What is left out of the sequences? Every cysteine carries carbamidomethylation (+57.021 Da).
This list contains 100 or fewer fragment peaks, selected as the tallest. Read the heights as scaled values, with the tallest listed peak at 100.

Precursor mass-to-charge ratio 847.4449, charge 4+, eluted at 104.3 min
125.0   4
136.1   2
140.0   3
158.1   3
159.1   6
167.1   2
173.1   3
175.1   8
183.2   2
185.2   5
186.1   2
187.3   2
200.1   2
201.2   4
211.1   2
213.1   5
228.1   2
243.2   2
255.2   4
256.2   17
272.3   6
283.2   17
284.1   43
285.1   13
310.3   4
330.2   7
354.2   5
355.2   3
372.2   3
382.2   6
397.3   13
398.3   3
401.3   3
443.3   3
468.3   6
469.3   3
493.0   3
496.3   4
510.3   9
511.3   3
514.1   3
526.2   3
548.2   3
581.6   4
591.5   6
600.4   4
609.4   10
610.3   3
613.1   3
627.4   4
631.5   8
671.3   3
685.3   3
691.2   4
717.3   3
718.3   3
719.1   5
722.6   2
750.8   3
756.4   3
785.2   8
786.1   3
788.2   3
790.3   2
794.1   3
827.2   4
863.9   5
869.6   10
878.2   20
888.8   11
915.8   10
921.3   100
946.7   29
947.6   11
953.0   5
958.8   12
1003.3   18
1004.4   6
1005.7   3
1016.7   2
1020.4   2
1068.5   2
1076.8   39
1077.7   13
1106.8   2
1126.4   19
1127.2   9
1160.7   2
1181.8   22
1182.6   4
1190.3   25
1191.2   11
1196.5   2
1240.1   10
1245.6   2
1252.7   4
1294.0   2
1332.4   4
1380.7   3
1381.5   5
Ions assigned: 136.1 -> immonium Y; 159.1 -> immonium W; 175.1 -> y1; 213.1 -> b2-H2O; 514.1 -> b4; 548.2 -> y4; 609.4 -> b5-H2O; 610.3 -> b5-H2O iso1; 627.4 -> b5; 631.5 -> y16+++; 878.2 -> y15++; 888.8 -> y23+++; 921.3 -> y24+++; 946.7 -> y16++; 958.8 -> y25+++; 1003.3 -> y17++; 1068.5 -> y8; 1076.8 -> y18++; 1126.4 -> y19++; 1190.3 -> y20++; 1240.1 -> y21++; 1332.4 -> y23++; 1380.7 -> y24++
Call: ETPWLPGQVQVFIHGEAQAVMHNLRPYIR
Certainty: 99%
Formula: C155H236N44O40S
Theoretical neutral mass: 3385.7506 Da
Protein match: Siderophore-interacting protein (MSMEI_2452, I7FBN4)
Protein's organism: Mycolicibacterium smegmatis

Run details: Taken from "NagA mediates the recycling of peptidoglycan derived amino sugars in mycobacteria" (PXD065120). The sample under study is from Mycolicibacterium smegmatis. Recorded for this sample: material: whole cells; medium: Middlebrook 7H9; time: mid-exponential phase (OD600 0.8); genotype: wild type. Digestion protease: trypsin. Measurements were performed with Orbitrap Fusion as the instrument. The fragment scans are low resolution (about ±0.5 m/z).